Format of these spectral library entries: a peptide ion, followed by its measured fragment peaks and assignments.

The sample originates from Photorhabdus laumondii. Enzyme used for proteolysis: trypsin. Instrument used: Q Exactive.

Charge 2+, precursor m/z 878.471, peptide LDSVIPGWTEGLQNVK
1228.634 [100] = y11
397.209 [39] = b4-H2O
415.219 [34] = b4
298.140 [24] = b3-H2O
614.820 [22] = y11^2
316.150 [21] = b3
369.214 [17]
387.224 [15] = a4
302.135 [12] = internal-DSV
229.118 [11] = b2
888.480 [10] = y8
658.389 [10] = y6
284.124 [9] = internal-DSV-H2O
500.308 [9] = a5
1131.581 [7] = y10
870.424 [7]
1211.616 [7] = y11-NH3
787.432 [6] = y7
521.084 [6]
1341.721 [6] = y12
1082.526 [6]
342.204 [6]
187.108 [5] = internal-SV
1027.556 [5]
159.113 [5] = internal-SV-CO
159.092 [5] = immonium W
411.225 [5]
227.175 [5]
869.428 [5]
1074.557 [4] = y9
255.135 [4]
510.295 [4] = b5-H2O
129.103 [4] = y1-H2O
528.304 [4] = b5
671.362 [4] = y12^2
147.113 [4] = y1
443.197 [4]
1210.625 [4] = y11-H2O
429.238 [4]
227.140 [4]
How sure: 99%